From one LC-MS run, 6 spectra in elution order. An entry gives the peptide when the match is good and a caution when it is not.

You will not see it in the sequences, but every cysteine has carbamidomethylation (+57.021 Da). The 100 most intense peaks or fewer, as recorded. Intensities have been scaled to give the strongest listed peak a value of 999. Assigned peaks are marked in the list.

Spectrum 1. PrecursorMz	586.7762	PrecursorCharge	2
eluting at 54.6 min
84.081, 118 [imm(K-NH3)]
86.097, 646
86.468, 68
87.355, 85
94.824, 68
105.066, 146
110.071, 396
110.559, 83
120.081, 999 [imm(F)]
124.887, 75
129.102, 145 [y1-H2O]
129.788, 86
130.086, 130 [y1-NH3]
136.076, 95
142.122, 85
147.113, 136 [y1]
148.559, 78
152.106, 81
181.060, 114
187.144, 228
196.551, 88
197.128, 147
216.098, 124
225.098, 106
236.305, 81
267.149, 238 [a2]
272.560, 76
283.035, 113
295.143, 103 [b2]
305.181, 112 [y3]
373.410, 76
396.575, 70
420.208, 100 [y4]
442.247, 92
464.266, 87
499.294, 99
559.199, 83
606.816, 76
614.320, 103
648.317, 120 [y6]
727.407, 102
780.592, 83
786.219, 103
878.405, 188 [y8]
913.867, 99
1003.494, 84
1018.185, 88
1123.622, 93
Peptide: FFTEEVDSAK
Est. probability: 99%

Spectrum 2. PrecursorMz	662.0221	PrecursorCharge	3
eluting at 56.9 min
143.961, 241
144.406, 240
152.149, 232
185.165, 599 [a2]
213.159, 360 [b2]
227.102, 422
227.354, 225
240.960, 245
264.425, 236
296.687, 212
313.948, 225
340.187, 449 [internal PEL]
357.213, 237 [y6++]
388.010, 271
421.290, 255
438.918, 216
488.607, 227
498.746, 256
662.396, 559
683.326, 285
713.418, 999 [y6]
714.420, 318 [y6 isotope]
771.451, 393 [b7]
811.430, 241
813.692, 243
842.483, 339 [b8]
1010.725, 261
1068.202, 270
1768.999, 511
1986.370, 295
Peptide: VLVHPPQAGQDEPELVQK
Est. probability: 60%
Alternative assignments: none of these (confidence 40%)

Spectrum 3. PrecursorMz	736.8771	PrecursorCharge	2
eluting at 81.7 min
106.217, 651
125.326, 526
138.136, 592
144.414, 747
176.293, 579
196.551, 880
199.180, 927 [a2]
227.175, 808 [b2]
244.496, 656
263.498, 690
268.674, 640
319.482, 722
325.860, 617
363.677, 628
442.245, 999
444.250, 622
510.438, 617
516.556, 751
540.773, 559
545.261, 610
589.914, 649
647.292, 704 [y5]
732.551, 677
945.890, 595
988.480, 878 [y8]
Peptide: ILEELDLDEQQK
Est. probability: 90%

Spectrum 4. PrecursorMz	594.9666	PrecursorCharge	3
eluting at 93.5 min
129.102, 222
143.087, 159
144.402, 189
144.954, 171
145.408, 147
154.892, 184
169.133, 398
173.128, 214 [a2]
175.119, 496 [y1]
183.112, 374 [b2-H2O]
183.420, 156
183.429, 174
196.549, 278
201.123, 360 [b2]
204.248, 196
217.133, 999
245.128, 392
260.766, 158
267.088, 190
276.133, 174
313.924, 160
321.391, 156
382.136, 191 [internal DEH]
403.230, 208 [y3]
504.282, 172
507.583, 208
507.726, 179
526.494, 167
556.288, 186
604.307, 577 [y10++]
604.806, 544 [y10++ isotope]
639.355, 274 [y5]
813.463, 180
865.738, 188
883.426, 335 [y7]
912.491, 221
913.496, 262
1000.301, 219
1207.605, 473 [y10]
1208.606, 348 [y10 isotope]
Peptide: VTMPFPVQDEHVLDR
Est. probability: 90%

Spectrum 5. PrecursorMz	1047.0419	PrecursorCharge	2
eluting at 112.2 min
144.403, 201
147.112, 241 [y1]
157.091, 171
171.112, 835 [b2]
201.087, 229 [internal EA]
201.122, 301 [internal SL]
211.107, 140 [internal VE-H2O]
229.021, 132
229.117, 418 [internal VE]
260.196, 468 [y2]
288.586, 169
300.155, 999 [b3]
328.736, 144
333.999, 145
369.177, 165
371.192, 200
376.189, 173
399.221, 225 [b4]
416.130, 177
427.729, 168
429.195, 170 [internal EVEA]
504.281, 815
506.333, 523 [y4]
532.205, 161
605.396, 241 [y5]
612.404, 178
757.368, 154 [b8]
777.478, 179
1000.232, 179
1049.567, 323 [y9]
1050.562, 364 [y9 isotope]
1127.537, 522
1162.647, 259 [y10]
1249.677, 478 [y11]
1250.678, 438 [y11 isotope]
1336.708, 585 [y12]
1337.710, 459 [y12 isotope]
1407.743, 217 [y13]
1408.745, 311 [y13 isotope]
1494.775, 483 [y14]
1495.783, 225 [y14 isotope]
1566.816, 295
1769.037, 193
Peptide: AVEVEASASSLNTNDVFVLK
Est. probability: 99%

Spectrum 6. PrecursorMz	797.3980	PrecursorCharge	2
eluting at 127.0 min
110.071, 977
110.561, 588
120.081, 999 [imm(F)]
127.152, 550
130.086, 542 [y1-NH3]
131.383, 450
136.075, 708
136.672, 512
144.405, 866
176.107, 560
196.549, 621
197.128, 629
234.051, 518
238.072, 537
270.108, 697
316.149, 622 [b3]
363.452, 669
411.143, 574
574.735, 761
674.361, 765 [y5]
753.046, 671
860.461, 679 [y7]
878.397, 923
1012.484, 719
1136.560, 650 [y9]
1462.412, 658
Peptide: VDTAAFESVWNNIK
Est. probability: 90%

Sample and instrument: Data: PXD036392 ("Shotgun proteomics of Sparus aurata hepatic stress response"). Sample species: Sparus aurata. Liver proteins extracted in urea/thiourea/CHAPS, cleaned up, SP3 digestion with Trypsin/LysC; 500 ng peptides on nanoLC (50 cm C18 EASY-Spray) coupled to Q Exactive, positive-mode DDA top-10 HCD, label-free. Sample details: material: liver; trial: hypoxia; time: 48 h. Protease for the digest: trypsin. The experiment used Q Exactive as its mass spectrometer.